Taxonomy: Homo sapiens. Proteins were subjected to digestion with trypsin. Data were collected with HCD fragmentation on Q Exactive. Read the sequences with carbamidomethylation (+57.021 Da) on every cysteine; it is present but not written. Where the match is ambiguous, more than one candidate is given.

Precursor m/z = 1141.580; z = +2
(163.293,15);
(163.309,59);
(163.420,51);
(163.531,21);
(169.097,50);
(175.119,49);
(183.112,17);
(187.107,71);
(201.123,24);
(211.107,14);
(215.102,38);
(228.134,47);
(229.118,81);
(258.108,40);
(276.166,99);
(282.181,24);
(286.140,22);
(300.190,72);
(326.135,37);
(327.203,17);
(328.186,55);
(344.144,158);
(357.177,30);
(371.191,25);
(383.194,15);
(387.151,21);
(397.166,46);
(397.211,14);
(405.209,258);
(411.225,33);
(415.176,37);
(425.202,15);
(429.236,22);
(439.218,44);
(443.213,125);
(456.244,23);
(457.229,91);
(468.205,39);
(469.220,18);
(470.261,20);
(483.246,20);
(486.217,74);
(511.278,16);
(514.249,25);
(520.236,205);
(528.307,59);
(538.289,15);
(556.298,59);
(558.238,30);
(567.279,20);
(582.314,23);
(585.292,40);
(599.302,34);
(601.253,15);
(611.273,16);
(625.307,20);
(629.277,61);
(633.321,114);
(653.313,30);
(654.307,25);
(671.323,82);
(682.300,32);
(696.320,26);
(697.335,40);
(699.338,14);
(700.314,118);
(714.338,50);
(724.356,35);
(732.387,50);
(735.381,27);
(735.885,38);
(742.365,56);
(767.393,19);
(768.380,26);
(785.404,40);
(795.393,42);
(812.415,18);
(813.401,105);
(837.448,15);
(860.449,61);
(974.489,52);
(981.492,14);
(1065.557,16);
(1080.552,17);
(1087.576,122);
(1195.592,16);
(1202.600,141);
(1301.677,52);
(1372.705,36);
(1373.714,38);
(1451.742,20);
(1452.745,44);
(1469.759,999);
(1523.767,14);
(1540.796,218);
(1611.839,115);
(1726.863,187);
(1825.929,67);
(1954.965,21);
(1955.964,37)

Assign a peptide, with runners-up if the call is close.
LN[Deamidated]VEVDAAPAVDLNQVLN[Deamidated]ETR, 90%

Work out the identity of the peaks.
175.119 = y1 +R, 276.166 = y2 +T, 405.209 = y3 +E, 520.236 = y4 +N[Deamidated], 633.321 = y5 +L, 732.387 = y6 +V, 860.449 = y7 +Q, 974.489 = y8 +N, 1087.576 = y9 +L, 1202.600 = y10 +D, 1301.677 = y11 +V, 1372.705 = y12 +A, 1469.759 = y13 +P, 735.381 = y13 2+, 1540.796 = y14 +A, 1611.839 = y15 +A, 1726.863 = y16 +D, 1825.929 = y17 +V, 1954.965 = y18 +E, 229.118 = b2 +LN[Deamidated], 328.186 = b3 +V, 457.229 = b4 +E, 556.298 = b5 +V, 671.323 = b6 +D, 742.365 = b7 +A, 813.401 = b8 +A, 981.492 = b10 +PA, 1080.552 = b11 +V, 1195.592 = b12 +D, 1451.742 = y13-H2O, 1523.767 = y14-NH3, 211.107 = b2-H2O, 439.218 = b4-H2O, 538.289 = b5-H2O, 653.313 = b6-H2O, 724.356 = b7-H2O, 795.393 = b8-H2O, 201.123 = a2, 300.190 = a3, 429.236 = a4, 785.404 = a8, 169.097 = AP internal, 187.107 = N[Deamidated]V-CO internal, 215.102 = N[Deamidated]V internal, 228.134 = LN internal, 258.108 = DAA internal, 286.140 = VDA internal, 326.135 = N[Deamidated]VE-H2O internal, 344.144 = N[Deamidated]VE internal, 357.177 = VDAA internal, 383.194 = PAVD internal, 443.213 = N[Deamidated]VEV internal, 456.244 = QVLN[Deamidated] internal, 735.885 = y13 2+ 13C, 1373.714 = y12 13C, 1955.964 = y18 13C

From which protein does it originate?
Keratin, type I cuticular Ha3-II (KRT33B, Q14525), residues 209 to 229.

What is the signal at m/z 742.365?
What appears at m/z 742.365 is b7, namely the first 7 residues (LNVEVDA), charge 1+.

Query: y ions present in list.
y1, y2, y3, y4, y5, y6, y7, y8, y9, y10, y11, y12, y13, y14, y15, y16, y17 and y18.